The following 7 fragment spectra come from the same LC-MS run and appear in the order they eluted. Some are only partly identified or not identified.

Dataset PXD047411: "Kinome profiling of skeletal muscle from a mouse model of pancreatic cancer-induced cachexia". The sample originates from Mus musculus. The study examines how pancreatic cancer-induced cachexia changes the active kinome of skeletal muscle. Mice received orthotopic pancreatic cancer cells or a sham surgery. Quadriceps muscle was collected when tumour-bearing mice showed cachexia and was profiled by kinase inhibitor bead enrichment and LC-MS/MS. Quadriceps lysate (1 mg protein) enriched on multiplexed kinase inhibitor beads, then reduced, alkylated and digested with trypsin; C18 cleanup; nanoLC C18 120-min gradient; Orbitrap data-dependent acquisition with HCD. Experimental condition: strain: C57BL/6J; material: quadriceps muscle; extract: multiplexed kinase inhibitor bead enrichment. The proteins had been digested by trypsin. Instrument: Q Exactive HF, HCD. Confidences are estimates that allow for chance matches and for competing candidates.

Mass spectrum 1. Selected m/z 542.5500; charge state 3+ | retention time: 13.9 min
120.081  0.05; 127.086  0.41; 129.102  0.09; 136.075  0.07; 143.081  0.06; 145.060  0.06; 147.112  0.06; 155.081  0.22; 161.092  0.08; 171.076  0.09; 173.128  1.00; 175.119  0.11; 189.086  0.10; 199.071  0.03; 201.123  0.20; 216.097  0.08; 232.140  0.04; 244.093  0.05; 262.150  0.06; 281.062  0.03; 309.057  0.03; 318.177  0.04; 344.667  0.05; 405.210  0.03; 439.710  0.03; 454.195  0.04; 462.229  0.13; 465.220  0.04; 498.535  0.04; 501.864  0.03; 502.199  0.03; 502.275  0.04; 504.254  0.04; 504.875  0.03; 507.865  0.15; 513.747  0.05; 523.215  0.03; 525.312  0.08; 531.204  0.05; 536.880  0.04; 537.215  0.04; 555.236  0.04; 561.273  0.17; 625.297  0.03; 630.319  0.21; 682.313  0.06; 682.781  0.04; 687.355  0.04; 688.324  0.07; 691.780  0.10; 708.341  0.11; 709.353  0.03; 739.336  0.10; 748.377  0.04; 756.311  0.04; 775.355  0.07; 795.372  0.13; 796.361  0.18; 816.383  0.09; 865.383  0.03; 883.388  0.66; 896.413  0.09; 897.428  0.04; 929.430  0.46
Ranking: {"NEGSESAPEGQAQQR with a calcium ion in place of two protons (+37.947 Da); the site is not settled": "unlikely, 30%"}
Fragment ions: 175.12 = y1+; 691.78 = y13++; 896.41 = y8-NH3+; 816.38 = y7+; 216.10 = a2+; 244.09 = b2+; 682.78 = y13-H2O++; 537.22 = parent-NH3+++ isotope; 536.88 = parent-NH3+++; 756.31 = y14++; 687.36 = y6+; 502.28 = y4+

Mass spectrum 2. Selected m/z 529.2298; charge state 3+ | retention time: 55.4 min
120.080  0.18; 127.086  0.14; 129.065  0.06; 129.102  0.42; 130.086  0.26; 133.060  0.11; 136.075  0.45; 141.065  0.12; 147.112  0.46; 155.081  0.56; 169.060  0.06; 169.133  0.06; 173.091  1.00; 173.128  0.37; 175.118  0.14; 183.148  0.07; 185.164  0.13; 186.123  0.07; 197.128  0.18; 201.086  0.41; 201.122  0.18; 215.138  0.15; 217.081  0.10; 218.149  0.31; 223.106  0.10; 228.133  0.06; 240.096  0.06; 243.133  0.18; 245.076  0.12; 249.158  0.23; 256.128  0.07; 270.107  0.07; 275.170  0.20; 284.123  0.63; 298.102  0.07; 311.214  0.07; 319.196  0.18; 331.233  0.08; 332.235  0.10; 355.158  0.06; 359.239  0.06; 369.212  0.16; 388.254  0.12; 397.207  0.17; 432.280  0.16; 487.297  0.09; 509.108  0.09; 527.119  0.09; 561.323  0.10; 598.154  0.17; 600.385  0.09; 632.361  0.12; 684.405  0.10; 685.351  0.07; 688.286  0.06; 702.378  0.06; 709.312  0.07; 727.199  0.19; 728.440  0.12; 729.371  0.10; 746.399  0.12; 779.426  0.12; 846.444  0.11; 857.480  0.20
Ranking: {"AEDEEEINAELTAK, carrying an aluminium ion in place of three protons (+23.958 Da) at an undetermined site": "probable, 90%"}
Fragment ions: 173.09 = a2+; 147.11 = y1+; 129.10 = y1-H2O+; 201.09 = b2+; 218.15 = y2+; 130.09 = y1-NH3+; 727.20 = b6+; 319.20 = y3+; 201.12 = y2-NH3+; 598.15 = b5+; 432.28 = y4+; 632.36 = y6+; 746.40 = y7+; 561.32 = y5+; 729.37 = y7-NH3+; 527.12 = internal-EDE[Cation:Al]E; 298.10 = b3-H2O+

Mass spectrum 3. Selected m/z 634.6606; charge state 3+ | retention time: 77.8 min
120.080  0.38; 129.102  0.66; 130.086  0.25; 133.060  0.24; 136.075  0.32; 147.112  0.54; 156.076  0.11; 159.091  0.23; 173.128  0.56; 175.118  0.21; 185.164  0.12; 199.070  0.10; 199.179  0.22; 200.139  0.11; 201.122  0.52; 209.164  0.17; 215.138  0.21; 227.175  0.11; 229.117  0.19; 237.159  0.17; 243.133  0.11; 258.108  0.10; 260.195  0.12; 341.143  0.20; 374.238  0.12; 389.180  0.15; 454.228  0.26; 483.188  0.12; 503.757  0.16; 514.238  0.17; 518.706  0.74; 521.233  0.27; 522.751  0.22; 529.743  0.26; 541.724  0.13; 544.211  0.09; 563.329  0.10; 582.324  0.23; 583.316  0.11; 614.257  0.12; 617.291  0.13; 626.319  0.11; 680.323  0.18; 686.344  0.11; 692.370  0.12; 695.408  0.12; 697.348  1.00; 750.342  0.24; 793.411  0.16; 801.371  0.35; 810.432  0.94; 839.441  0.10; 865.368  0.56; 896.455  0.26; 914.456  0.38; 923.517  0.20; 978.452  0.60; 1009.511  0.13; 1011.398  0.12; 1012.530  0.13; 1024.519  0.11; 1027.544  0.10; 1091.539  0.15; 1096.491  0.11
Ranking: {"DLKPENILLDDNM[Oxidation]NIK isolated at M+1": "confident, 99%"}
Matched intensity: 50%; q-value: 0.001; Protein's organism: Mus musculus
Fragment ions: 697.35 = b6+; 810.43 = b7+; 129.10 = y1-H2O+; 978.45 = y8+; 865.37 = y7+; 147.11 = y1+; 201.12 = a2+; 914.46 = y8-CH4SO+; 801.37 = y7-CH4SO+; 454.23 = internal-PENI; 130.09 = y1-NH3+; 750.34 = y6+; 923.52 = b8+; 341.14 = internal-PEN; 229.12 = b2+; 680.32 = b6-NH3+; 793.41 = b7-NH3+; 1091.54 = y9+; 260.20 = y2+; 374.24 = y3+; 686.34 = y6-CH4SO+; 1027.54 = y9-CH4SO+

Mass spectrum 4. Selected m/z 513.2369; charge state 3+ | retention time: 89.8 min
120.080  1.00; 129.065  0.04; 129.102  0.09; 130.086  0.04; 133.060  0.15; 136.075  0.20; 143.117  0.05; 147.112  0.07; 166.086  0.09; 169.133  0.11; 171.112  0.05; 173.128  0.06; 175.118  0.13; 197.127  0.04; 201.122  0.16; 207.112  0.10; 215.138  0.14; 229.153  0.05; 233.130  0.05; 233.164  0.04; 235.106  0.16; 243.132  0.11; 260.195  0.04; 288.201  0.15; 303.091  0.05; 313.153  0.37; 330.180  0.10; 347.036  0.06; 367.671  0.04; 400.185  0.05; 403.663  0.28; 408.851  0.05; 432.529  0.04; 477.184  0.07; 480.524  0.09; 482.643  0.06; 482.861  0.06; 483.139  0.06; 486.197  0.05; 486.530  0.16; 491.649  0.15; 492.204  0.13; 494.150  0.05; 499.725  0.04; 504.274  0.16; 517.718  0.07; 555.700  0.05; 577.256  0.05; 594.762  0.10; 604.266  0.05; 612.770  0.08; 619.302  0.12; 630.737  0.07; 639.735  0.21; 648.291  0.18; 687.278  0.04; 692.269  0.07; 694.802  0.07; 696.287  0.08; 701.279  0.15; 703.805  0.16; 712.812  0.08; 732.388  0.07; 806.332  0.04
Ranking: {"LEAPELDLDSELR with a calcium ion in place of two protons (+37.947 Da) (unlocalised)": "probable, 90%"}
Protein's organism: Mus musculus
Fragment ions: 648.29 = y11++; 703.81 = y12-H2O++; 504.27 = y4+; 288.20 = y2+; 215.14 = a2+; 175.12 = y1+; 619.30 = y5+; 243.13 = b2+; 712.81 = y12++; 612.77 = y10++; 732.39 = y6+; 408.85 = y10+++; 604.27 = y10-NH3++; 499.73 = y8++; 432.53 = y11+++; 806.33 = b7+

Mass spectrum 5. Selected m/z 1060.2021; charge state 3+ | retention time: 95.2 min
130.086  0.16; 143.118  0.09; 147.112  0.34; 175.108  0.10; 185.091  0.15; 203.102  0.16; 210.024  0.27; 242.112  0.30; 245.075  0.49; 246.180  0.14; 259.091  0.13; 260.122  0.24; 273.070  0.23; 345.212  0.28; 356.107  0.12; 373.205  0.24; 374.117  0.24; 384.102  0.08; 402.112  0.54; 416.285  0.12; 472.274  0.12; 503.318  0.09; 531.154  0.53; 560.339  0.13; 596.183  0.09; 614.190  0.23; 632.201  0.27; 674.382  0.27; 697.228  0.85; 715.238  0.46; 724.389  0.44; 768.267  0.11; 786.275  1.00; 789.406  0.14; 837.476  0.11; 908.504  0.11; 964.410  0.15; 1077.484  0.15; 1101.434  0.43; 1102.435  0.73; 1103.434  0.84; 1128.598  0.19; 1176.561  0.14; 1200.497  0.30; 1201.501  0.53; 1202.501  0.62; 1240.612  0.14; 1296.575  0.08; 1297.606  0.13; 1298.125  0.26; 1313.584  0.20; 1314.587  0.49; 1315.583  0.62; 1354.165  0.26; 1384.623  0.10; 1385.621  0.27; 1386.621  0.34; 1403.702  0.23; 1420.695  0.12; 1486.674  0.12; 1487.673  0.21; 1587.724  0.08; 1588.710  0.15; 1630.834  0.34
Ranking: {"TTGIVLD[Dehydrated]SGDGVTHNVPIYEGYALPHAIMR": "unlikely, 15%", "TTGIVLDSGD[Dehydrated]GVTHNVPIYEGYALPHAIMR": "unlikely, 15%", "TTGIVLDSGDGVT[Dehydrated]HNVPIYEGYALPHAIMR": "unlikely, 5%"}
Fragment ions for the leading candidate: 724.39 = y6+; 1630.83 = y14+; 242.11 = b3-H2O+; 345.21 = a4+; 1354.17 = y25++; 373.21 = b4+; 260.12 = b3+; 1403.70 = y26++; 1128.60 = y10+; 203.10 = b2+; 185.09 = b2-H2O+; 1240.61 = y11-NH3+; 1297.61 = y24++; 1420.70 = y12+; 472.27 = b5+; 908.50 = y8+; 837.48 = y7+; 175.11 = a2+

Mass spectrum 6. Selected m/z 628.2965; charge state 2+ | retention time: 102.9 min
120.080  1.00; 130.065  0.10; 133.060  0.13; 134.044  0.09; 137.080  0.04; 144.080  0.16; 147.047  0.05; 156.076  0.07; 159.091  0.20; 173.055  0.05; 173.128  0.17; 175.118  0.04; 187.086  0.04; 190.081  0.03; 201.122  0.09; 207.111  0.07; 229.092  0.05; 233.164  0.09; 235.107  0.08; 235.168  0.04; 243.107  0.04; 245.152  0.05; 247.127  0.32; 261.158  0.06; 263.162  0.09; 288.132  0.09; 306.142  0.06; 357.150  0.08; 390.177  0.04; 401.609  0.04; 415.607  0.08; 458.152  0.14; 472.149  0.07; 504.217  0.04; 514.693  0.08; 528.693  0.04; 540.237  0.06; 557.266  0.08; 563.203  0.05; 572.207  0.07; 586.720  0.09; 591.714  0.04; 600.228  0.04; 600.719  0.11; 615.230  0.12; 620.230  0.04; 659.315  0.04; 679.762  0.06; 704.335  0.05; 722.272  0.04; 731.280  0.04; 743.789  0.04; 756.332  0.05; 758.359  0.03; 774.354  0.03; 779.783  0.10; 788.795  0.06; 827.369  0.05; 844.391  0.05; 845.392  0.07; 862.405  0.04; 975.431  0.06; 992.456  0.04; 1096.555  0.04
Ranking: {"SLNNQFASFID": "confident, 99%"}
Matched intensity: 42%; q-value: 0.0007
Fragment ions: 120.08 = immonium F; 247.13 = y2+; 173.13 = a2+; 201.12 = b2+; 134.04 = y1+; 288.13 = internal-FAS-H2O; 357.15 = internal-NNQ; 557.27 = b5+; 540.24 = b5-NH3+; 306.14 = internal-FAS; 704.34 = b6+; 844.39 = b8-H2O+; 504.22 = internal-NNQF; 992.46 = b9-NH3+; 862.41 = b8+; 390.18 = internal-NQF

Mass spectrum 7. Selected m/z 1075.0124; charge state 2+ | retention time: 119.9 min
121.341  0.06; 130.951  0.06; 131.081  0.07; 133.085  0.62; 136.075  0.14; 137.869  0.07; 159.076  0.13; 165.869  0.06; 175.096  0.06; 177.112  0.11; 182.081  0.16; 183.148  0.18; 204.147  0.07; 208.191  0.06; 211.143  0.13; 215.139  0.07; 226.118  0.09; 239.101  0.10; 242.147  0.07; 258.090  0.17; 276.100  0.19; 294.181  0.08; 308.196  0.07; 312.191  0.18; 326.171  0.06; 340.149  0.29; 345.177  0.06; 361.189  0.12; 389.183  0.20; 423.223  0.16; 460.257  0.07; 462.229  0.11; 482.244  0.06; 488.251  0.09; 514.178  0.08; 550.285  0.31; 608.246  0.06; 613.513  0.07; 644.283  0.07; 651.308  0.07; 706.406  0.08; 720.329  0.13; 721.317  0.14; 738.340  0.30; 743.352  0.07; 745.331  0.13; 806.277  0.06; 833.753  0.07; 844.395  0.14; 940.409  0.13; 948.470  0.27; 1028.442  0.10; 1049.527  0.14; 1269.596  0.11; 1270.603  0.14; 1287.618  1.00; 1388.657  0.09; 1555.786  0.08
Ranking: {"GSMLVSWTPPLDNGGSPITGY": "probable, 90%"}
Matched intensity: 49%; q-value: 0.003; Protein's organism: Mus musculus
Fragment ions: 1287.62 = y13+; 550.29 = y5+; 340.15 = y3+; 389.18 = b4+; 276.10 = b3+; 312.19 = internal-PIT; 258.09 = b3-H2O+; 423.22 = internal-PPLD; 182.08 = y1+; 136.08 = immonium Y; 1270.60 = y13-H2O+ isotope; 844.40 = b8-H2O+; 361.19 = a4+; 1269.60 = y13-H2O+; 239.10 = y2+; 1388.66 = y14+; 488.25 = b5+; 294.18 = internal-PIT-H2O; 743.35 = b7-H2O+; 308.20 = internal-PPL; 460.26 = a5+; 326.17 = internal-PLD